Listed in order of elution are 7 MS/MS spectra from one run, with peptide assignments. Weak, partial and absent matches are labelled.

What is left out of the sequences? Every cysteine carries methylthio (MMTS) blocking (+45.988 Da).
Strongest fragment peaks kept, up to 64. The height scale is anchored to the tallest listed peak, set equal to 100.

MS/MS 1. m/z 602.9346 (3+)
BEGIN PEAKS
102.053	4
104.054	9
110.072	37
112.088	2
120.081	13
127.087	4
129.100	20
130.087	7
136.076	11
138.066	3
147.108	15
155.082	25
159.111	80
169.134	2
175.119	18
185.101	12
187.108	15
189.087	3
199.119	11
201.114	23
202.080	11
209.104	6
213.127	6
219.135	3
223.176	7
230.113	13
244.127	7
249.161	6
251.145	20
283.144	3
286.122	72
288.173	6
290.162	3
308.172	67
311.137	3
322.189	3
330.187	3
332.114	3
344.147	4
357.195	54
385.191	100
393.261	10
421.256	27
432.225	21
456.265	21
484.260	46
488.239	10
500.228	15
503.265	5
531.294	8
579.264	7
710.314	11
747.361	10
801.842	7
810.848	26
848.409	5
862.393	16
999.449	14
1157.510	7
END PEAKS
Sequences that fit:
- SVSNFN(deam)SAHDTDENLR (moderate)
Measured neutral mass: 1805.782 Da
Annotated peaks:
BEGIN PEAKS
102.053	4 [?]
104.054	9 [?]
110.072	37 [imm. H]
112.088	2 [imm. R-17]
120.081	13 [imm. F]
127.087	4 [?]
129.100	20 [?]
130.087	7 [?]
136.076	11 [?]
138.066	3 [?]
147.108	15 [?]
155.082	25 [?]
159.111	80 [a2]
169.134	2 [?]
175.119	18 [y1]
185.101	12 [?]
187.108	15 [b2]
189.087	3 [?]
199.119	11 [?]
201.114	23 [?]
202.080	11 [?]
209.104	6 [?]
213.127	6 [?]
219.135	3 [?]
223.176	7 [?]
230.113	13 [?]
244.127	7 [?]
249.161	6 [?]
251.145	20 [?]
283.144	3 [?]
286.122	72 [?]
288.173	6 [?]
290.162	3 [?]
308.172	67 [?]
311.137	3 [?]
322.189	3 [?]
330.187	3 [?]
332.114	3 [?]
344.147	4 [?]
357.195	54 [?]
385.191	100 [?]
393.261	10 [?]
421.256	27 [?]
432.225	21 [?]
456.265	21 [?]
484.260	46 [?]
488.239	10 [?]
500.228	15 [y8(2+)]
503.265	5 [?]
531.294	8 [y4]
579.264	7 [y10(2+)]
710.314	11 [y12(2+)]
747.361	10 [y6]
801.842	7 [y14-18(2+)]
810.848	26 [y14(2+)]
848.409	5 [?]
862.393	16 [y7]
999.449	14 [y8]
1157.510	7 [y10]
END PEAKS

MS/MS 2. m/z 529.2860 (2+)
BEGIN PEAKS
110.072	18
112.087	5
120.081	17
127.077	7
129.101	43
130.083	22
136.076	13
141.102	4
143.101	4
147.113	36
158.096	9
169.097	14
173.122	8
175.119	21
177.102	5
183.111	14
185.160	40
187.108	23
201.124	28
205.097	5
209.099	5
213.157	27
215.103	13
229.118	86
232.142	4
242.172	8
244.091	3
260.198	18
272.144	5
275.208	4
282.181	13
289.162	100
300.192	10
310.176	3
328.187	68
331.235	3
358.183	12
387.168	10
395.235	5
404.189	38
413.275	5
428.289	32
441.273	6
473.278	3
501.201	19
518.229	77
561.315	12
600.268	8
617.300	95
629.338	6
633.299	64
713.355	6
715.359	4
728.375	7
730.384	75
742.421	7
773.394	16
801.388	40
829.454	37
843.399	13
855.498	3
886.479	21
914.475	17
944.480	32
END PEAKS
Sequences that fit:
- IDVLVNN(deam)GGR (very strong)
Calculated monoisotopic mass: 1056.5564 Da
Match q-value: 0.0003
Protein match: Dehydrogenase/reductase 7 (DHRS7, A0A8V0Z0D4)
Measured neutral mass: 1056.557 Da
Annotated peaks:
BEGIN PEAKS
110.072	18 [?]
112.087	5 [imm. R-17]
120.081	17 [?]
127.077	7 [?]
129.101	43 [?]
130.083	22 [?]
136.076	13 [?]
141.102	4 [?]
143.101	4 [?]
147.113	36 [?]
158.096	9 [?]
169.097	14 [?]
173.122	8 [?]
175.119	21 [y1]
177.102	5 [?]
183.111	14 [?]
185.160	40 [?]
187.108	23 [int(DV-28)]
201.124	28 [a2]
205.097	5 [?]
209.099	5 [?]
213.157	27 [?]
215.103	13 [int(DV)]
229.118	86 [b2]
232.142	4 [y2]
242.172	8 [?]
244.091	3 [?]
260.198	18 [?]
272.144	5 [?]
275.208	4 [?]
282.181	13 [?]
289.162	100 [y3]
300.192	10 [a3]
310.176	3 [b3-18]
328.187	68 [b3]
331.235	3 [?]
358.183	12 [?]
387.168	10 [?]
395.235	5 [?]
404.189	38 [y4]
413.275	5 [a4]
428.289	32 [?]
441.273	6 [b4]
473.278	3 [?]
501.201	19 [y5-17]
518.229	77 [y5]
561.315	12 [?]
600.268	8 [y6-17]
617.300	95 [y6]
629.338	6 [?]
633.299	64 [?]
713.355	6 [y7-17]
715.359	4 [?]
728.375	7 [?]
730.384	75 [y7]
742.421	7 [?]
773.394	16 [?]
801.388	40 [?]
829.454	37 [y8]
843.399	13 [?]
855.498	3 [?]
886.479	21 [?]
914.475	17 [?]
944.480	32 [y9]
END PEAKS

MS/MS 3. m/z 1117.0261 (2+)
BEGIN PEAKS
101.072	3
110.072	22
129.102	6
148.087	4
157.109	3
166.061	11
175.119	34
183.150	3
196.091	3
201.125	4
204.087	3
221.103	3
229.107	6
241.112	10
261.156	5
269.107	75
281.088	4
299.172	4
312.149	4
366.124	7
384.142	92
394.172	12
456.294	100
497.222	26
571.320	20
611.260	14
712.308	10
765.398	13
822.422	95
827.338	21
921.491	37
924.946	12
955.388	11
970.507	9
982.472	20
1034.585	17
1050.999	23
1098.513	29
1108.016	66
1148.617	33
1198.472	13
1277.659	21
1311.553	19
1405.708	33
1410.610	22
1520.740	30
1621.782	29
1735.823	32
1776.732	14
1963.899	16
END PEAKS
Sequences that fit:
- MHDLNTDQENLVGGHDAPIR at M+1 (very strong)
Calculated monoisotopic mass: 2231.0389 Da
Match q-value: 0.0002
Measured neutral mass: 2232.038 Da (M+1 peak)
Annotated peaks:
BEGIN PEAKS
101.072	3 [imm. Q]
110.072	22 [imm. H]
129.102	6 [?]
148.087	4 [?]
157.109	3 [y1-18]
166.061	11 [?]
175.119	34 [y1]
183.150	3 [?]
196.091	3 [?]
201.125	4 [?]
204.087	3 [?]
221.103	3 [?]
229.107	6 [?]
241.112	10 [a2]
261.156	5 [?]
269.107	75 [b2]
281.088	4 [?]
299.172	4 [?]
312.149	4 [?]
366.124	7 [b3-18]
384.142	92 [?]
394.172	12 [?]
456.294	100 [y4]
497.222	26 [b4]
571.320	20 [y5]
611.260	14 [b5]
712.308	10 [b6]
765.398	13 [y7]
822.422	95 [y8]
827.338	21 [b7]
921.491	37 [y9]
924.946	12 [y17(2+)]
955.388	11 [b8]
970.507	9 [?]
982.472	20 [y18(2+)]
1034.585	17 [y10]
1050.999	23 [y19(2+)]
1098.513	29 [?]
1108.016	66 [p-17(2+)]
1148.617	33 [y11]
1198.472	13 [b10]
1277.659	21 [y12]
1311.553	19 [b11]
1405.708	33 [y13]
1410.610	22 [b12]
1520.740	30 [y14]
1621.782	29 [y15]
1735.823	32 [y16]
1776.732	14 [b16]
1963.899	16 [?]
END PEAKS

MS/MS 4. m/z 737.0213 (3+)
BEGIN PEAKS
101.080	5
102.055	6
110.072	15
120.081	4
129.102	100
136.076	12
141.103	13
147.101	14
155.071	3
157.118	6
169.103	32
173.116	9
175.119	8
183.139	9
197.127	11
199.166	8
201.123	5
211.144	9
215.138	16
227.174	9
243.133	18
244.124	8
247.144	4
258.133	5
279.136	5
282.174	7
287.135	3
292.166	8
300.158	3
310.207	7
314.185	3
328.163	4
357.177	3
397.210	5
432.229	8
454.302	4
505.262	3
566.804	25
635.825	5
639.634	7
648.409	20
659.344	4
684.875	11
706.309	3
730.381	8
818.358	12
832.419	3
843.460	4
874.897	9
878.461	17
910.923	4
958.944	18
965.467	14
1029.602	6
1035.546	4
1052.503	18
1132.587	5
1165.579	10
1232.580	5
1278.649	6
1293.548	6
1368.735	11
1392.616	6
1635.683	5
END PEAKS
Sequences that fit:
- YKPANNQVECHPYLTQEK at M+1 (moderate)
Measured neutral mass: 2208.042 Da (M+1 peak)
Annotated peaks:
BEGIN PEAKS
101.080	5 [?]
102.055	6 [imm. E]
110.072	15 [imm. H]
120.081	4 [?]
129.102	100 [y1-18]
136.076	12 [imm. Y]
141.103	13 [?]
147.101	14 [?]
155.071	3 [?]
157.118	6 [?]
169.103	32 [?]
173.116	9 [?]
175.119	8 [?]
183.139	9 [?]
197.127	11 [?]
199.166	8 [?]
201.123	5 [?]
211.144	9 [?]
215.138	16 [?]
227.174	9 [?]
243.133	18 [?]
244.124	8 [?]
247.144	4 [?]
258.133	5 [?]
279.136	5 [b5-17(2+)]
282.174	7 [?]
287.135	3 [?]
292.166	8 [b2]
300.158	3 [?]
310.207	7 [?]
314.185	3 [?]
328.163	4 [?]
357.177	3 [?]
397.210	5 [?]
432.229	8 [?]
454.302	4 [?]
505.262	3 [y4]
566.804	25 [?]
635.825	5 [?]
639.634	7 [?]
648.409	20 [?]
659.344	4 [?]
684.875	11 [?]
706.309	3 [?]
730.381	8 [?]
818.358	12 [?]
832.419	3 [?]
843.460	4 [?]
874.897	9 [y14(2+)]
878.461	17 [y7]
910.923	4 [?]
958.944	18 [y16(2+)]
965.467	14 [?]
1029.602	6 [?]
1035.546	4 [?]
1052.503	18 [?]
1132.587	5 [?]
1165.579	10 [?]
1232.580	5 [?]
1278.649	6 [?]
1293.548	6 [y10]
1368.735	11 [?]
1392.616	6 [y11]
1635.683	5 [?]
END PEAKS

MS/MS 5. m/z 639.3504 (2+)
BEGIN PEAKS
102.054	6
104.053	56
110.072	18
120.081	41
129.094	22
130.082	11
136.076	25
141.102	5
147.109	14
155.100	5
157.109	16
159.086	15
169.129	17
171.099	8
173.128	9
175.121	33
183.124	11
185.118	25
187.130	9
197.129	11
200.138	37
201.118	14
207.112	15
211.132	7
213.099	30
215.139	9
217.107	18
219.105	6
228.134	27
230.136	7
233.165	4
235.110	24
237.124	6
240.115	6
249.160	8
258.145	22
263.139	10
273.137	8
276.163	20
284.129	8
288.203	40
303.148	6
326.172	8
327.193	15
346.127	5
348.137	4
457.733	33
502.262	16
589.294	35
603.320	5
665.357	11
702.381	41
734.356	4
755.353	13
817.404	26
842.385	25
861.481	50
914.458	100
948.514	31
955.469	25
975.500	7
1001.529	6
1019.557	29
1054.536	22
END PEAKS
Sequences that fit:
- SGIASPVYVDLR at M+1 (very strong)
Calculated monoisotopic mass: 1275.6823 Da
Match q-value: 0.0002
Measured neutral mass: 1276.686 Da (M+1 peak)
Annotated peaks:
BEGIN PEAKS
102.054	6 [?]
104.053	56 [?]
110.072	18 [?]
120.081	41 [?]
129.094	22 [?]
130.082	11 [?]
136.076	25 [imm. Y]
141.102	5 [?]
147.109	14 [?]
155.100	5 [?]
157.109	16 [y1-18]
159.086	15 [?]
169.129	17 [?]
171.099	8 [?]
173.128	9 [?]
175.121	33 [y1]
183.124	11 [?]
185.118	25 [?]
187.130	9 [?]
197.129	11 [?]
200.138	37 [?]
201.118	14 [?]
207.112	15 [?]
211.132	7 [?]
213.099	30 [?]
215.139	9 [?]
217.107	18 [?]
219.105	6 [?]
228.134	27 [?]
230.136	7 [?]
233.165	4 [?]
235.110	24 [?]
237.124	6 [?]
240.115	6 [?]
249.160	8 [?]
258.145	22 [b3]
263.139	10 [?]
273.137	8 [?]
276.163	20 [?]
284.129	8 [?]
288.203	40 [y2]
303.148	6 [?]
326.172	8 [?]
327.193	15 [?]
346.127	5 [?]
348.137	4 [?]
457.733	33 [?]
502.262	16 [?]
589.294	35 [?]
603.320	5 [?]
665.357	11 [y5]
702.381	41 [?]
734.356	4 [?]
755.353	13 [?]
817.404	26 [?]
842.385	25 [?]
861.481	50 [y7]
914.458	100 [?]
948.514	31 [y8]
955.469	25 [?]
975.500	7 [?]
1001.529	6 [y9-18]
1019.557	29 [y9]
1054.536	22 [?]
END PEAKS

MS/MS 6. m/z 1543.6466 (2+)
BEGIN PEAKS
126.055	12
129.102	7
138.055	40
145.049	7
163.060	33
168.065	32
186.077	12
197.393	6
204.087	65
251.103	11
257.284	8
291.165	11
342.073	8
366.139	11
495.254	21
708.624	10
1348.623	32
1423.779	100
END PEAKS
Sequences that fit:
- SYIYSGSNDGHINYWDSDTGENDGFSGK at M+1 (weak)
Measured neutral mass: 3085.279 Da (M+1 peak)
Annotated peaks:
BEGIN PEAKS
126.055	12 [?]
129.102	7 [y1-18]
138.055	40 [?]
145.049	7 [?]
163.060	33 [?]
168.065	32 [?]
186.077	12 [?]
197.393	6 [?]
204.087	65 [?]
251.103	11 [b2]
257.284	8 [?]
291.165	11 [y3]
342.073	8 [?]
366.139	11 [?]
495.254	21 [y5]
708.624	10 [?]
1348.623	32 [?]
1423.779	100 [?]
END PEAKS

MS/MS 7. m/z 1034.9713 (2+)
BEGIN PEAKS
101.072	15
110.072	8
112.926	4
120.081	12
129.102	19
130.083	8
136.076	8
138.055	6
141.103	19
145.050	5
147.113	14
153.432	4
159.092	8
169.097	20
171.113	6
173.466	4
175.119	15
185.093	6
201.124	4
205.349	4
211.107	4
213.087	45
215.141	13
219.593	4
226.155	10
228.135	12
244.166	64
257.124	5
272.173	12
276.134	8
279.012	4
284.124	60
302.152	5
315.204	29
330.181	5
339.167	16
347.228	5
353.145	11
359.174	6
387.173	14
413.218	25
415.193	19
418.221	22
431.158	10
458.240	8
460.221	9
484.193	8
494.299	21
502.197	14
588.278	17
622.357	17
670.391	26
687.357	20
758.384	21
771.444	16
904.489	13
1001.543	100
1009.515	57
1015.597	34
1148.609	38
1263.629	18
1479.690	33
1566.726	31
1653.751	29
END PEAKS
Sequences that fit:
- APDMSSSEDFPSFGAQVAPK at M+1 (very strong)
Calculated monoisotopic mass: 2066.9255 Da
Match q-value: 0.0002
Protein match: Vigilin (HDLBP, P81021)
Measured neutral mass: 2067.928 Da (M+1 peak)
Annotated peaks:
BEGIN PEAKS
101.072	15 [imm. Q]
110.072	8 [?]
112.926	4 [?]
120.081	12 [imm. F]
129.102	19 [y1-18]
130.083	8 [?]
136.076	8 [?]
138.055	6 [?]
141.103	19 [a2]
145.050	5 [?]
147.113	14 [y1]
153.432	4 [?]
159.092	8 [?]
169.097	20 [b2]
171.113	6 [int(VA)]
173.466	4 [?]
175.119	15 [?]
185.093	6 [int(PS)]
201.124	4 [?]
205.349	4 [?]
211.107	4 [?]
213.087	45 [int(PD)]
215.141	13 [?]
219.593	4 [?]
226.155	10 [y2-18]
228.135	12 [int(QV)]
244.166	64 [y2]
257.124	5 [int(GAQ)]
272.173	12 [?]
276.134	8 [int(FGA)]
279.012	4 [?]
284.124	60 [b3]
302.152	5 [?]
315.204	29 [y3]
330.181	5 [?]
339.167	16 [?]
347.228	5 [?]
353.145	11 [?]
359.174	6 [?]
387.173	14 [?]
413.218	25 [?]
415.193	19 [?]
418.221	22 [?]
431.158	10 [int(PDMS)]
458.240	8 [?]
460.221	9 [int(PSFGA)]
484.193	8 [?]
494.299	21 [?]
502.197	14 [b5]
588.278	17 [int(PSFGAQ)]
622.357	17 [?]
670.391	26 [y7]
687.357	20 [?]
758.384	21 [?]
771.444	16 [?]
904.489	13 [y9]
1001.543	100 [y10]
1009.515	57 [?]
1015.597	34 [?]
1148.609	38 [y11]
1263.629	18 [y12]
1479.690	33 [?]
1566.726	31 [?]
1653.751	29 [?]
END PEAKS

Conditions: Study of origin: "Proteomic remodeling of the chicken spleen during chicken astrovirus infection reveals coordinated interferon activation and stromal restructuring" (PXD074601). Sample organism: Gallus gallus. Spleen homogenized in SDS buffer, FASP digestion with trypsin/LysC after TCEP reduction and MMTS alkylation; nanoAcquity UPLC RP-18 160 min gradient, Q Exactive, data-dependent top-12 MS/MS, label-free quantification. The sample: strain: specific-pathogen-free White Leghorn; material: spleen; time: 4 days post-infection. Proteins were digested with trypsin. MS instrument: Q Exactive.